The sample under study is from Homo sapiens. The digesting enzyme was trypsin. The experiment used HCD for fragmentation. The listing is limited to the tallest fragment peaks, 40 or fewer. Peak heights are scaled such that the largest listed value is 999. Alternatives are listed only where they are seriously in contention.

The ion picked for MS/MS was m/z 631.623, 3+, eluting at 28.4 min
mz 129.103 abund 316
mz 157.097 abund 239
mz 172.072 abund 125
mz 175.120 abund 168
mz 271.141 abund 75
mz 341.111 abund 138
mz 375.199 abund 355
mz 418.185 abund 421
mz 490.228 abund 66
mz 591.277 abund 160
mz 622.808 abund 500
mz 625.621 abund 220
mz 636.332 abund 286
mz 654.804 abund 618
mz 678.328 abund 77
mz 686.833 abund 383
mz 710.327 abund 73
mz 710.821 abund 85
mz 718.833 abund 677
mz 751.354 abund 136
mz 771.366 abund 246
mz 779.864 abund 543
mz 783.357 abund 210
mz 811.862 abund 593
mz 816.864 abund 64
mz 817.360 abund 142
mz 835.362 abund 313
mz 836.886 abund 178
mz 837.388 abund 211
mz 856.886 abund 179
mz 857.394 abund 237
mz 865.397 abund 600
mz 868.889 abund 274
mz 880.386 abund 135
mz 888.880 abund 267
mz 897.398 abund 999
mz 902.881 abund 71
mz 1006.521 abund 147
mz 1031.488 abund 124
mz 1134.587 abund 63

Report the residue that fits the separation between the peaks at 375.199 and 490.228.
The difference is 115.029, which corresponds to aspartate (D), residue mass 115.027.

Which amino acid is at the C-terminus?
R, arginine.

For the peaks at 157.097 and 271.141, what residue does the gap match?
A residue mass of 114.043, that of asparagine (N), matches the observed gap of 114.044.

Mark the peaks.
y1 175.120
y3 375.199
y4 490.228
y5 591.277
y7 835.362
y7(2+) 418.185
y11(2+) 654.804
y12(2+) 718.833
y13(2+) 783.357
y14(2+) 811.862
y15(2+) 868.889
y16(2+) 897.398
b2 157.097
b3 271.141
y7-CH4SO 771.366
y7-H2O 817.360
y9-CH4SO 1031.488
y11-CH4SO(2+) 622.808
y12-CH4SO(2+) 686.833
y12-NH3(2+) 710.327
y13-CH4SO(2+) 751.354
y14-CH4SO(2+) 779.864
y15-CH4SO(2+) 836.886
y16-CH4SO(2+) 865.397
y16-NH3(2+) 888.880
a2 129.103
precursor-H2O(3+) 625.621
int GN 172.072
y15-CH4SO(2+) isotope 837.388

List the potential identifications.
VGNGEQGRPYPM(+15.99)TDAER
Estimated probability: 99%

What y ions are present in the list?
y1, y3, y4, y5, y7, y11, y12, y13, y14, y15 and y16.

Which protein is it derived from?
Polypeptide N-acetylgalactosaminyltransferase 10 (GALNT10, Q86SR1), residues 87 to 103.

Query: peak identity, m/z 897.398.
m/z 897.398 is assigned as y16(2+), that is, the last 16 residues (GNGEQGRPYPMTDAER), charge 2+.

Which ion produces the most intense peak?
m/z 897.398 is identified as y16(2+), representing the last 16 residues (GNGEQGRPYPMTDAER), charge 2+.